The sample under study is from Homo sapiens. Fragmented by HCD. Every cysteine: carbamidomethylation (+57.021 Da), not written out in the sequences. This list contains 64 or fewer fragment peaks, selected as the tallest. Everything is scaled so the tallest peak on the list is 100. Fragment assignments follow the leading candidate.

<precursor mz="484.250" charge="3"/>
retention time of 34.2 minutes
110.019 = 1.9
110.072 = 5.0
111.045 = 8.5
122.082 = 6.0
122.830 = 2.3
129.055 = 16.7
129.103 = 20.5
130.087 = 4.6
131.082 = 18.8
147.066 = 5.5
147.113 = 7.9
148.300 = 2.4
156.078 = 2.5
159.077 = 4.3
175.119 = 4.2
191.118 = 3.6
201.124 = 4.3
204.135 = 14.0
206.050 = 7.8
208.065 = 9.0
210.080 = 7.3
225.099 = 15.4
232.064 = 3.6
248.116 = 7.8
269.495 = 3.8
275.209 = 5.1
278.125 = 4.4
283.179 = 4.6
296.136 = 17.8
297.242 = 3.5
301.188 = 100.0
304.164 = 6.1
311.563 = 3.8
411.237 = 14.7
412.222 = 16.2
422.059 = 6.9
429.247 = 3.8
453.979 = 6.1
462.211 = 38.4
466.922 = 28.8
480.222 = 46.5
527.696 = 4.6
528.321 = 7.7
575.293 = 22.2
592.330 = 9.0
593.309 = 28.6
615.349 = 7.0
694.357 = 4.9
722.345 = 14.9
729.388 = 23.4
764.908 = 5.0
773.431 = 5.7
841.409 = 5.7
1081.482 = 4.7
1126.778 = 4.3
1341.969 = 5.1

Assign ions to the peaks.
147.113 = y1, 204.135 = y2, 301.188 = y3, 429.247 = y4, 528.321 = y5, 615.349 = y6, 729.388 = y7, 225.099 = b2, 296.136 = b3, 480.222 = b5, 593.309 = b6, 722.345 = b7, 462.211 = b9^2, 129.103 = y1-H2O, 130.087 = y1-NH3, 283.179 = y3-H2O, 411.237 = y4-H2O, 412.222 = y4-NH3, 841.409 = y8-NH3, 278.125 = b3-H2O, 575.293 = b6-H2O, 694.357 = a7, 131.082 = internal SA-CO, 159.077 = internal SA, 201.124 = internal SL, 110.072 = imm H

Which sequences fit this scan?
HSAPSLENSVQPGK - very strong, 99%

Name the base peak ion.
m/z 301.188 represents y3, namely the last 3 residues (PGK), charge 1+.